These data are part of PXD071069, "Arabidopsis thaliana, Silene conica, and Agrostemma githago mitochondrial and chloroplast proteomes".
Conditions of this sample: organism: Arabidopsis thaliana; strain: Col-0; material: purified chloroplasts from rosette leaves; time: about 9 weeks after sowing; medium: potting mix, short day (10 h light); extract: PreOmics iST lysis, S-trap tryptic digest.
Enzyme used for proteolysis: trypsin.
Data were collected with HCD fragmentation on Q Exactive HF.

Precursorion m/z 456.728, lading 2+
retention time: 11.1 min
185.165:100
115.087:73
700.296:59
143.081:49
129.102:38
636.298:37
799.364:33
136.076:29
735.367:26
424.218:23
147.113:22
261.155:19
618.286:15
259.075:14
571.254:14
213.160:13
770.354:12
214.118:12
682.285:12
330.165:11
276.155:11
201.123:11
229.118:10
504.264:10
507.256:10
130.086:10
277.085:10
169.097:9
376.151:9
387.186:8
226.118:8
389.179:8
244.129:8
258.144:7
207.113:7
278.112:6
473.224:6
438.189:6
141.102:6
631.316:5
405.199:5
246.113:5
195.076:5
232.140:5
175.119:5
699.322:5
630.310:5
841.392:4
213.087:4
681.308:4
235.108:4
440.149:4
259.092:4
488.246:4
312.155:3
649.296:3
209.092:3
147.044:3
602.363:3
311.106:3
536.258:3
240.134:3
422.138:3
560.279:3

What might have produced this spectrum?
IVEM[+15.9949]YNK - 0.99

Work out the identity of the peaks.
{"185.165": "a2", "700.296": "y5", "129.102": "y1-H2O", "636.298": "y5-CH4SO", "799.364": "y6", "136.076": "Y immonium", "735.367": "y6-CH4SO", "424.218": "y3", "147.113": "y1", "261.155": "y2", "571.254": "y4", "213.160": "b2", "682.285": "y5-H2O", "507.256": "y4-CH4SO", "130.086": "y1-NH3", "376.151": "int. VEM[+15.9949]", "244.129": "y2-NH3", "440.149": "int. EM[+15.9949]Y", "422.138": "int. EM[+15.9949]Y-H2O"}

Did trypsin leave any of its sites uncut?
No missed cleavages.

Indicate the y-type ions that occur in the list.
y1, y2, y3, y4, y5 and y6.

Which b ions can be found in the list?
b2.